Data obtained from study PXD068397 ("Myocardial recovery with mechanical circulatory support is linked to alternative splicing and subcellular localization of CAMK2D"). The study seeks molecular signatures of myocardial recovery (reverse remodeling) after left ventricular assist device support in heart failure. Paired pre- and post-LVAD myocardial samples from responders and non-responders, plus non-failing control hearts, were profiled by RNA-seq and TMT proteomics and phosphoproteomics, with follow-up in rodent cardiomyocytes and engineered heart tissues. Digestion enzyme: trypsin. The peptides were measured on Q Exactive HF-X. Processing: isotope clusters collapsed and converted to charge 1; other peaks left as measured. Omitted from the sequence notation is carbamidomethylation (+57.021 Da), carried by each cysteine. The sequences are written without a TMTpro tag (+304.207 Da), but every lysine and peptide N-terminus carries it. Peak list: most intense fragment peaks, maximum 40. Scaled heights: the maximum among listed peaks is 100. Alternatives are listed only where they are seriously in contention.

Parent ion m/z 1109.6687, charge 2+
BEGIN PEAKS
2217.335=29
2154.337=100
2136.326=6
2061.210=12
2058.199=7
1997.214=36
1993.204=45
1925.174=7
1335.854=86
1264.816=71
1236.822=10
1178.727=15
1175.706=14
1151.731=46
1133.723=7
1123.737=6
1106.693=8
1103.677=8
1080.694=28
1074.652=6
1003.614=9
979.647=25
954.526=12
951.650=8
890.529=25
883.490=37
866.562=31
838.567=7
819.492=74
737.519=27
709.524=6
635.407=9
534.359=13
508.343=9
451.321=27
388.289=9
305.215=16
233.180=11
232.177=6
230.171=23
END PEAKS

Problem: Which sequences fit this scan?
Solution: KEITALAPSTM[Oxidation]K (high, 90%) or KEITALAP[Oxidation]STMK (very low, 10%)
The doubt is over which residue is modified.

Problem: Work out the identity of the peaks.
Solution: 451.321 -> y(1), 883.490 -> y(5), 954.526 -> y(6), 737.519 -> b(1), 866.562 -> b(2), 979.647 -> b(3), 1080.694 -> b(4), 1151.731 -> b(5), 1264.816 -> b(6), 1335.854 -> b(7), 534.359 -> y(2)-CH4SO, 635.407 -> y(3)-CH4SO, 819.492 -> y(5)-CH4SO, 890.529 -> y(6)-CH4SO, 1003.614 -> y(7)-CH4SO, 1074.652 -> y(8)-CH4SO, 1175.706 -> y(9)-CH4SO, 1133.723 -> b(5)-H2O, 709.524 -> a(1), 838.567 -> a(2), 951.650 -> a(3), 1123.737 -> a(5), 1236.822 -> a(6), 305.215 -> whole tag

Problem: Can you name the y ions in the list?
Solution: y1, y5 and y6.